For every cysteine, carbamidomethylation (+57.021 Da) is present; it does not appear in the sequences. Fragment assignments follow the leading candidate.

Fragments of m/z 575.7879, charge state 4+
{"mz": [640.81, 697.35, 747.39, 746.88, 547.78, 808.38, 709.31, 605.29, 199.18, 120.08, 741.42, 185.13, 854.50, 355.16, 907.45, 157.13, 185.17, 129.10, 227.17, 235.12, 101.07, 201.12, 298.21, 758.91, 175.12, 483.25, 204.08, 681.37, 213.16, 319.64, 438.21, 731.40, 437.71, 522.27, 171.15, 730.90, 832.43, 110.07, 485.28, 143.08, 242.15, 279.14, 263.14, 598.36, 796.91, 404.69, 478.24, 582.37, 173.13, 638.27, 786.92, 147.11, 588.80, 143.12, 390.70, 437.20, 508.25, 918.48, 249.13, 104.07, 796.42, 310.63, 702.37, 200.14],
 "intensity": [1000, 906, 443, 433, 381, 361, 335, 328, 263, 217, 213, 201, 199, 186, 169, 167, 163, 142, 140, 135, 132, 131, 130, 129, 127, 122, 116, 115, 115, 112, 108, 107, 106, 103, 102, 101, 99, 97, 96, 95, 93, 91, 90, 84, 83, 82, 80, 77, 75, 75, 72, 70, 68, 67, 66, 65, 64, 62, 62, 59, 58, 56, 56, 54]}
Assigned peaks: 175.12 is y1 | 522.27 is y4 | 483.25 is y7^2+ | 547.78 is y8^2+ | 605.29 is y9^2+ | 640.81 is y10^2+ | 697.35 is y11^2+ | 746.88 is y12^2+ | 796.42 is y13^2+ | 638.27 is b6 | 319.64 is b6^2+ | 709.31 is b7 | 355.16 is b7^2+ | 808.38 is b8 | 404.69 is b8^2+ | 907.45 is b9 | 310.63 is b6-18^2+ | 204.08 is a2 | 143.08 is internal AA | 157.13 is internal LA-28 | 185.13 is internal LA | 185.17 is internal VL-28 | 213.16 is internal VL | 235.12 is internal PH | 242.15 is internal AAV | 478.24 is internal PHTAA | 110.07 is immonium H | 747.39 is y12^2+ M+1 | 796.91 is y13^2+ M+1
Rank 1: CAPHTAAVVLADEWTRPYSR (99%)
Chemical formula: C101H154N30O30S | Calculated mass: 2299.1168 Da | Precursor mass error: +2.5 ppm | Intensity explained: 64% | Bonds covered: 10 of 19 | From protein: Glycine cleavage system P protein (AXG93_1062s1130, A0A176W5Y8) | Observed mass: 2299.122 Da | Stretches of unproven order: C1-A6, W14-R16, P17-S19

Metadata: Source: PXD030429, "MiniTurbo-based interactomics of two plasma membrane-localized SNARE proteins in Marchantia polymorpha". The sample was prepared from Marchantia polymorpha. Protease: trypsin. Instrument: Q Exactive, HCD.